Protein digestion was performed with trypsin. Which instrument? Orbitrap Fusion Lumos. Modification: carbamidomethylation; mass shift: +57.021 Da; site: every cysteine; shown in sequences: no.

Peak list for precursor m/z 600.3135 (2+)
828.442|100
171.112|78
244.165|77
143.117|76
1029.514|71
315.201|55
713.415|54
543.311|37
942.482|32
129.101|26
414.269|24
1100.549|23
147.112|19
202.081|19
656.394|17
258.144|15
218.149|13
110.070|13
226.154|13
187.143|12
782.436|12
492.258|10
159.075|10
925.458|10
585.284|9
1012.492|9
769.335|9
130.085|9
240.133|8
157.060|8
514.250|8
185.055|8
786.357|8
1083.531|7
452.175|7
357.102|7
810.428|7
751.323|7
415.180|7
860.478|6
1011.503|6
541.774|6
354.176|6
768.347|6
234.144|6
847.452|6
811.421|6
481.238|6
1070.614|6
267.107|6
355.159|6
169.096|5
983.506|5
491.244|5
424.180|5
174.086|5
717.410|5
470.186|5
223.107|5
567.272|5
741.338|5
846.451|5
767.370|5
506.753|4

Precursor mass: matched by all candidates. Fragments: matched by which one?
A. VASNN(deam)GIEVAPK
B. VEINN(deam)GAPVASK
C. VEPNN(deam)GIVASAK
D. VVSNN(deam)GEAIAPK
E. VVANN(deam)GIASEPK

Chosen: A (VASNN(deam)GIEVAPK).

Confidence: 0.99
Fragment ions:
m/z 828.44: y8
m/z 171.11: b2
m/z 244.17: y2
m/z 143.12: a2
m/z 1029.51: y10
m/z 315.20: y3
m/z 713.42: y7
m/z 543.31: y5
m/z 942.48: y9
m/z 129.10: y1-H2O
m/z 414.27: y4
m/z 1100.55: y11
m/z 147.11: y1
m/z 202.08: SN internal
m/z 656.39: y6
m/z 258.14: b3
m/z 226.15: y2-H2O
m/z 159.08: AS internal
m/z 925.46: y9-NH3
m/z 1012.49: y10-NH3
m/z 769.34: b8-NH3
m/z 130.09: y1-NH3
m/z 240.13: b3-H2O
m/z 786.36: b8
m/z 1083.53: y11-NH3
m/z 810.43: y8-H2O
m/z 415.18: N(deam)GIE internal
m/z 1011.50: y10-H2O
m/z 541.77: y11-H2O^2+
m/z 354.18: b4-H2O
m/z 768.35: b8-H2O
m/z 811.42: y8-NH3
m/z 355.16: b4-NH3
m/z 169.10: AP internal
m/z 174.09: SN-CO internal
m/z 470.19: b5-NH3
m/z 506.75: y10-NH3^2+